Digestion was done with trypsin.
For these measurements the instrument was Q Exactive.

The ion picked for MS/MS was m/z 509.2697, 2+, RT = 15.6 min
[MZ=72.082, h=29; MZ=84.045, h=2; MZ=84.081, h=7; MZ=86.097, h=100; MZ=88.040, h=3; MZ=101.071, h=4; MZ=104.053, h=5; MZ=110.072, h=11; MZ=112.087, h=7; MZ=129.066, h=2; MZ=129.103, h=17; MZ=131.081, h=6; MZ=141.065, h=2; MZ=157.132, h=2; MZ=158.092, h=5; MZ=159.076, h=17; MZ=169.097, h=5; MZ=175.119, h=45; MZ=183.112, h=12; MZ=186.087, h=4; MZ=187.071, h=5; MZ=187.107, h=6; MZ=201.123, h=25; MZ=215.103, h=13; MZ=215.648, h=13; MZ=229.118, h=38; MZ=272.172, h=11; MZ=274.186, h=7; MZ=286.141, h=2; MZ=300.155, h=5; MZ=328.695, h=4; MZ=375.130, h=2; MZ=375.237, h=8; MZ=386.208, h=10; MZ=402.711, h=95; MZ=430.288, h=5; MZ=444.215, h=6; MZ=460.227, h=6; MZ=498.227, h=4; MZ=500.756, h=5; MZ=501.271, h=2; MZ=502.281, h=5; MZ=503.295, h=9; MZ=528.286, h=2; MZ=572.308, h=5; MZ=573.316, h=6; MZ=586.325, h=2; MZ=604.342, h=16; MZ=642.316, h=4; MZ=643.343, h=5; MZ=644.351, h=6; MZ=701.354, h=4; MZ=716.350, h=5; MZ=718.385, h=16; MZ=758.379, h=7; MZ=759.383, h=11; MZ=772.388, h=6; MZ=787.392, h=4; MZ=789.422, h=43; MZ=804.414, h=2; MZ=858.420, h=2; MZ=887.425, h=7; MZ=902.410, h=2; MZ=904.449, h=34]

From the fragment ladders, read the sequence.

The precursor at m/z 509.2697 with charge 2+ has a neutral mass of 1016.525 Da.

With water plus a proton (19.018) as the starting point, the y ladder from the C-terminus reads:
y1 175.119: +156.101 = R
y2 274.186: +99.067 = V
y3 375.237: +101.051 = T
y4 503.295: +128.058 = Q
y5 604.342: +101.047 = T
y6 718.385: +114.043 = N
y7 789.422: +71.037 = A
y8 904.449: +115.027 = D
From the final y ion to the whole peptide (MH+): 113.08 = L/I

b fragments, read from the N-terminus, starting with one proton (1.007):
b2 229.118: +228.111 = a gap, perhaps D + L/I, or E + V, or M + P
b3 300.155: +71.037 = A

This spectrum was matched to IDANTQTVR, which has a computed mass of 1016.525 Da. Caveat: nothing in these steps tells L from I.

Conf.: almost certain
Peak assignments: 72.082: imm(V), 84.045: imm(Q-NH3), 86.097: imm(L/I), 88.040: imm(D), 101.071: imm(Q), 112.087: imm(R-NH3), 158.092: y1-NH3, 159.076: internal DA-CO, 175.119: y1, 186.087: internal AN, 187.071: internal DA, 201.123: a2, 229.118: b2, 274.186: y2, 300.155: b3, 375.237: y3, 386.208: y7-H2O++, 444.215: y8-NH3++, 500.756: precursor-NH3++, 503.295: y4, 604.342: y5, 701.354: y6-NH3, 718.385: y6, 772.388: y7-NH3, 789.422: y7, 887.425: y8-NH3, 904.449: y8